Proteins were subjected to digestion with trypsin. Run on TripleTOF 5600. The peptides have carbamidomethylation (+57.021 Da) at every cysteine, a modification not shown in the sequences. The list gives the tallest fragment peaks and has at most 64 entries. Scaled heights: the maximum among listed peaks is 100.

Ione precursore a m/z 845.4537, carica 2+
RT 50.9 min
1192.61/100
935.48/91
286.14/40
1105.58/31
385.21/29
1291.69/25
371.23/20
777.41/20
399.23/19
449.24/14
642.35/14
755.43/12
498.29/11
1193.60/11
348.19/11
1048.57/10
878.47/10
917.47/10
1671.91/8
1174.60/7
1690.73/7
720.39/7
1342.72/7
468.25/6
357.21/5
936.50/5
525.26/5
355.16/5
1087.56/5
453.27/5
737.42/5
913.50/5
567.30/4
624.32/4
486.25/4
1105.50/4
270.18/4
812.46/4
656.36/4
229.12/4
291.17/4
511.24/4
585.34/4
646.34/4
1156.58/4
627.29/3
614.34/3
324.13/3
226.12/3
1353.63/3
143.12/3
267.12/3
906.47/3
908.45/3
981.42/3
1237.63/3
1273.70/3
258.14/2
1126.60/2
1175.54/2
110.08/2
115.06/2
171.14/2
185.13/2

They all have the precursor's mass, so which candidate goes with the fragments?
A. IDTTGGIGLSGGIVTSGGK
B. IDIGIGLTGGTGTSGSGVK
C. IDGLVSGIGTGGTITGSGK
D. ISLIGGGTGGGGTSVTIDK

Best fit: C
Number of matched b and y ions: 4 for A, 4 for B, 21 for C and 0 for D.

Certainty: confident
Marked peaks: 229.12 [b2] | 286.14 [b3] | 348.19 [y4] | 371.23 [a4] | 385.21 [int. DGLV] | 399.23 [b4] | 449.24 [y5] | 468.25 [y11++] | 498.29 [b5] | 567.30 [b6-H2O] | 624.32 [b7-H2O] | 642.35 [b7] | 646.34 [y15++] | 720.39 [y8] | 737.42 [b8-H2O] | 755.43 [b8] | 777.41 [y9] | 812.46 [b9] | 878.47 [y10] | 913.50 [b10] | 917.47 [y11-H2O] | 935.48 [y11] | 1048.57 [y12] | 1087.56 [y13-H2O] | 1105.58 [y13] | 1174.60 [y14-H2O] | 1192.61 [y14] | 1273.70 [y15-H2O] | 1291.69 [y15] | 1342.72 [b15]